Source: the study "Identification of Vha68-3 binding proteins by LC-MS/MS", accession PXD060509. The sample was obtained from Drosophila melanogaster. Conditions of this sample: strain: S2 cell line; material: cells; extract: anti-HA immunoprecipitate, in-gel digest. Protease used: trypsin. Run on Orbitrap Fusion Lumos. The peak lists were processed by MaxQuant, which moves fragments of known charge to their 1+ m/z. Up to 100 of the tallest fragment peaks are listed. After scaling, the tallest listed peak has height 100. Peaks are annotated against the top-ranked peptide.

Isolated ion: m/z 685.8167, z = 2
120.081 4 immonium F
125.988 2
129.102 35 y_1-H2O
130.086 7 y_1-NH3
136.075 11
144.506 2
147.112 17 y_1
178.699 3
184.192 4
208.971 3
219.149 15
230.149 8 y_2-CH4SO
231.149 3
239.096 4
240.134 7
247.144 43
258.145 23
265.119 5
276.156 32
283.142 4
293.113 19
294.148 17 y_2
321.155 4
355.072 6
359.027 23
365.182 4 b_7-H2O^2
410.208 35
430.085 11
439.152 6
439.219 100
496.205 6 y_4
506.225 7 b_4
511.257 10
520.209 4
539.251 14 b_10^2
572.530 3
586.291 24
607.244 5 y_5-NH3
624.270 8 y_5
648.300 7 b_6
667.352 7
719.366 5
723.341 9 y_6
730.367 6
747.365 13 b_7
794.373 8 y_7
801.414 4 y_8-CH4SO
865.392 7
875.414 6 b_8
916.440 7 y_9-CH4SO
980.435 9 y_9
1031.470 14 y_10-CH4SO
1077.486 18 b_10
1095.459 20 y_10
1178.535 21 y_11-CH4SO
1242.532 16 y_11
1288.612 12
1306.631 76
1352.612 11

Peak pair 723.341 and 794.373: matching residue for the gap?
The spacing of 71.032 matches alanine (A), whose residue mass is 71.037.

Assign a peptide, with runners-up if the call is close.
KFDDAAVQSDM(ox)K
ID confidence: 99%

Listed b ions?
b4, b6, b7, b8 and b10.

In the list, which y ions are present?
y1, y2, y4, y5, y6, y7, y9, y10 and y11.